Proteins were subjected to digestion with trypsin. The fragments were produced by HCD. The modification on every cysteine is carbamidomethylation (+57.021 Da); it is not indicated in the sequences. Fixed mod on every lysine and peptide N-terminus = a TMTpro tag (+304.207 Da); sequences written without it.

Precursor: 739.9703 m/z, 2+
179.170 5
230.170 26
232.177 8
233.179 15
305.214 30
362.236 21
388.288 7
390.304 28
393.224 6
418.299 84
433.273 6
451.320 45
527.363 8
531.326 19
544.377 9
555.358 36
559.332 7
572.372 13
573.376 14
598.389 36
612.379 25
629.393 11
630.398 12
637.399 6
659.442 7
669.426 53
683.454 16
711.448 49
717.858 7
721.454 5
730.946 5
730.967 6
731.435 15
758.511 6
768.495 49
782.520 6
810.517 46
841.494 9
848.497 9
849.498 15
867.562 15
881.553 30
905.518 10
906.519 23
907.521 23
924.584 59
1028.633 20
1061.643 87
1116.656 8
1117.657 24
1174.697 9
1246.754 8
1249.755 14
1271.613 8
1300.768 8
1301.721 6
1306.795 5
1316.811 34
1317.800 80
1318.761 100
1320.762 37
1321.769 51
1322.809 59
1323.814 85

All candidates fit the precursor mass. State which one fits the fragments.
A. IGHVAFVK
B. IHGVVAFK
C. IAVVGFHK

Option: B; peptide: IHGVVAFK.

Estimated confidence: firm, 99%
What each peak is: cleaved tag 305.214 | a1 390.304 | internal-HGVV 393.224 | b1 418.299 | y1 451.320 | a2 527.363 | y7(2+) 531.326 | b2 555.358 | y2 598.389 | b3 612.379 | y3 669.426 | a4 683.454 | b4 711.448 | precursor-H2O(2+) 730.967 | y4 768.495 | a5 782.520 | b5 810.517 | y5 867.562 | b6 881.553 | y6 924.584 | y7 1061.643